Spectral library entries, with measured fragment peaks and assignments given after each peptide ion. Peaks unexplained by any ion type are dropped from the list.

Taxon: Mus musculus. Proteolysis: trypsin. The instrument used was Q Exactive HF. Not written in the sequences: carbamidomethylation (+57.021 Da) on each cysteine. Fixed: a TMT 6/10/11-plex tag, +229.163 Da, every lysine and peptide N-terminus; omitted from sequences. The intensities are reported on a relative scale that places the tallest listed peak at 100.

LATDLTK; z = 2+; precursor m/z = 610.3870
{230.170, 100.0} = whole tag
{270.108, 1.6} = internal ATD-18
{288.119, 1.6} = internal ATD
{315.259, 19.0} = a1
{343.254, 24.6} = b1
{376.276, 22.0} = y1
{386.297, 4.5} = a2
{414.291, 12.3} = b2
{477.323, 13.1} = y2
{487.344, 1.7} = a3
{515.339, 4.4} = b3
{590.407, 20.8} = y3
{612.355, 1.6} = b4-18
{630.366, 32.6} = b4
{705.433, 5.0} = y4
{743.451, 6.2} = b5
{806.481, 4.5} = y5
{844.498, 2.8} = b6
{877.518, 9.9} = y6
Probability correct: 0.99

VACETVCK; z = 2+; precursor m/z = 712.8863
{230.170, 100.0} = whole tag
{301.244, 18.6} = a1
{329.239, 18.6} = b1
{372.280, 1.3} = a2
{376.276, 11.9} = y1
{400.276, 8.2} = b2
{532.312, 5.2} = a3
{536.306, 14.4} = y2
{560.306, 4.1} = b3
{635.375, 5.1} = y3
{661.354, 3.8} = a4
{689.349, 10.1} = b4
{736.422, 3.8} = y4
{762.402, 2.5} = a5
{772.387, 1.0} = b5-18
{790.397, 5.4} = b5
{861.469, 1.3} = a6
{889.464, 3.2} = b6
{1025.495, 1.2} = y6
{1096.534, 3.9} = y7
Probability correct: 0.99

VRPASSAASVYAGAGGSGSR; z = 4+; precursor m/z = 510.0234
{136.076, 100.0} = imm(Y)
{158.093, 14.8} = y1-17
{175.119, 14.9} = y1
{207.113, 9.1} = internal YA-28
{230.170, 70.2} = whole tag
{235.108, 4.9} = internal YA
{245.124, 4.2} = y2-17
{302.146, 5.9} = y3-17
{319.173, 6.6} = y3
{329.239, 5.3} = b1
{362.224, 5.5} = b5-17^2+
{406.204, 5.6} = y4
{449.769, 14.1} = b7^2+
{463.226, 13.0} = y5
{485.288, 31.3} = b8^2+
{519.799, 49.3} = b9-18^2+
{520.248, 48.3} = y6
{528.804, 64.4} = b9^2+
{569.333, 20.6} = b10-18^2+
{578.338, 24.5} = b10^2+
{591.285, 9.9} = y7
{648.306, 31.4} = y8
{659.870, 4.3} = b11^2+
{660.372, 4.6} = b11^2+ isotope
{719.344, 11.7} = y9
{898.531, 4.1} = b7
{969.568, 4.9} = b8
{1028.605, 9.4} = a9
{1038.589, 9.7} = b9-18
{1056.601, 17.6} = b9
{1127.674, 11.8} = a10
{1155.671, 4.5} = b10
Probability correct: 0.99

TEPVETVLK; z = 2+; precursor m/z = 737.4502
{230.170, 100.0} = whole tag
{303.223, 11.2} = a1
{330.166, 3.7} = internal VET
{331.218, 23.0} = b1
{376.276, 37.5} = y1
{432.266, 17.3} = a2
{442.250, 3.6} = b2-18
{460.260, 33.4} = b2
{489.360, 16.2} = y2
{526.287, 4.1} = internal PVETV
{557.314, 5.5} = b3
{628.387, 6.8} = a4
{656.381, 7.3} = b4
{818.518, 11.0} = y5
{985.541, 7.9} = b7
{1014.639, 15.0} = y7
{1098.625, 4.9} = b8
Probability correct: 0.99

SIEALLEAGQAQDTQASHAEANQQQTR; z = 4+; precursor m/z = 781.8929
{175.119, 10.0} = y1
{186.087, 15.5} = internal GQ
{200.103, 8.3} = internal QA
{215.139, 4.6} = internal IE-28
{225.098, 3.8} = internal SH
{230.170, 42.0} = whole tag
{243.134, 13.0} = internal IE
{244.093, 4.5} = internal QD
{257.124, 12.5} = internal QQ
{276.167, 4.3} = y2
{301.150, 3.9} = internal TQA
{317.202, 9.3} = b1
{327.130, 6.0} = internal QDT-18
{345.141, 3.6} = internal QDT
{404.225, 4.7} = y3
{430.286, 8.6} = b2
{531.334, 3.8} = a3
{532.283, 4.7} = y4
{559.329, 42.2} = b3
{602.371, 6.7} = a4
{630.366, 100.0} = b4
{660.342, 5.5} = y5
{715.455, 11.7} = a5
{743.450, 95.9} = b5
{774.385, 8.0} = y6
{845.422, 17.3} = y7
{856.534, 20.9} = b6
{898.405, 3.9} = y16-17^2+
{974.465, 18.2} = y8
{985.577, 12.5} = b7
{1045.502, 26.2} = y9
{1182.560, 12.2} = y10
{1269.592, 14.4} = y11
{1340.629, 10.0} = y12
Probability correct: 0.99